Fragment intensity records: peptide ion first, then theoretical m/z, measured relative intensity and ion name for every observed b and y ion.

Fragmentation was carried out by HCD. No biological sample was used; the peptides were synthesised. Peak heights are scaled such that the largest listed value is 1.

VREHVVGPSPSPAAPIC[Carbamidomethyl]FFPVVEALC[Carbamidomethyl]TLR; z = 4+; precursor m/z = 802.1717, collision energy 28
BEGIN PEAKS
175.1190 0.10 y1
288.2030 0.04 y2
389.2507 0.06 y3
438.5702 0.01 b13^3
462.2492 0.07 b14^3
481.2604 0.06 y8^2
481.2643 0.06 b9^2
494.6002 0.13 b15^3
522.2783 0.03 b4
549.2814 0.18 y4
573.3067 0.08 b11^2
579.3210 0.37 y10^2
585.6384 0.03 b17^3
621.3467 0.07 b5
634.6612 0.02 b18^3
652.8552 0.09 y11^2
657.3517 0.15 b13^2
662.3654 0.15 y5
683.6840 0.04 b19^3
692.8702 1.00 b14^2
720.4152 0.13 b6
733.4025 0.22 y6
741.3966 0.11 b15^2
777.4366 0.05 b7
797.9387 0.29 b16^2
862.4451 0.31 y7
877.9540 0.43 b17^2
886.4684 0.01 b25^3
911.4731 0.02 y15^2
951.4882 0.43 b18^2
961.5135 0.37 y8
961.5214 0.37 b9
973.4946 0.01 b27^3
1025.0223 0.29 b19^2
1060.5819 0.12 y9
1074.5526 0.03 y19^2
1123.0790 0.04 y20^2
1123.0830 0.04 b21^2
1145.6062 0.04 b11
1157.6348 0.86 y10
1304.7031 0.06 y11
1313.6960 0.01 b13
1384.7332 0.11 b14
1451.7715 0.02 y12
1594.8700 0.02 b16
1611.8021 0.02 y13
END PEAKS

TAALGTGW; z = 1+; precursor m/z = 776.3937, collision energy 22
BEGIN PEAKS
173.0921 0.02 b2
205.0972 0.07 y1
244.1292 0.34 b3
262.1186 0.14 y2
357.2133 0.31 b4
363.1663 0.16 y3
414.2347 0.39 b5
420.1878 0.69 y4
515.2824 0.78 b6
533.2719 1.00 y5
572.3038 0.51 b7
604.3090 0.68 y6
675.3461 0.02 y7
END PEAKS

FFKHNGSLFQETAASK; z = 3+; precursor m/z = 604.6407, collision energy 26
BEGIN PEAKS
147.1128 0.18 y1
234.1448 0.26 y2
295.1441 0.16 b2
305.1819 0.21 y3
337.6741 0.05 b5^2
366.1848 0.06 b6^2
367.6876 0.06 y7^2
376.2191 0.13 y4
409.7008 0.19 b7^2
441.2218 0.29 y8^2
466.2429 0.51 b8^2
477.2667 0.37 y5
539.7771 0.34 b9^2
541.2798 0.07 y10^2
603.8063 0.16 b10^2
606.3093 0.89 y6
668.3276 0.13 b11^2
734.3679 1.00 y7
759.3890 0.16 y14^2
789.8886 0.23 b14^2
818.3944 0.17 b7
832.9232 0.12 y15^2
833.4046 0.26 b15^2
881.4363 0.72 y8
931.4785 0.30 b8
994.5204 0.30 y9
END PEAKS

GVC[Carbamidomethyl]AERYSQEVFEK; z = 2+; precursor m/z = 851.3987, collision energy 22
BEGIN PEAKS
147.1128 0.53 y1
276.1554 0.69 y2
423.2238 1.00 y3
522.2922 0.59 y4
590.7562 0.16 b10^2
640.2904 0.36 b11^2
651.3348 0.11 y5
713.8246 0.34 b12^2
778.3459 0.42 b13^2
822.8879 0.16 y13^2
836.3719 0.19 b7
1051.4625 0.14 b9
1180.5051 0.51 b10
1279.5736 0.78 b11
1426.6420 0.44 b12
1555.6846 0.19 b13
END PEAKS

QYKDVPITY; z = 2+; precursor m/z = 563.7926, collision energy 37
BEGIN PEAKS
182.0812 1.00 y1
283.1288 0.73 y2
292.1292 0.05 b2
366.1898 0.04 b6^2
420.2242 0.02 b3
493.2657 0.04 y4
535.2511 0.12 b4
634.3195 0.19 b5
731.3723 0.06 b6
844.4564 0.05 b7
END PEAKS

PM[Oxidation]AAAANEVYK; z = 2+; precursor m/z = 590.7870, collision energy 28
BEGIN PEAKS
147.1128 0.29 y1
245.0954 0.82 b2
310.1761 0.40 y2
316.1326 0.32 b3
387.1697 0.25 b4
409.2445 0.05 y3
458.2068 0.08 b5
529.2439 0.10 b6
542.2606 0.21 y10^2
652.3301 0.12 y5
723.3672 0.25 y6
772.3294 0.24 b8
794.4043 0.39 y7
865.4414 0.40 y8
871.3978 0.13 b9
936.4785 1.00 y9
1083.5139 0.16 y10
END PEAKS

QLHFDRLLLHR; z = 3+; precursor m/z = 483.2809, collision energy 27
BEGIN PEAKS
175.1190 0.18 y1
242.1499 0.05 b2
312.1779 0.02 y2
379.2088 0.04 b3
404.2692 0.17 y6^2
425.2619 0.08 y3
461.7827 0.16 y7^2
535.3169 0.62 y8^2
538.3460 0.02 y4
603.8464 1.00 y9^2
660.3884 0.10 y10^2
END PEAKS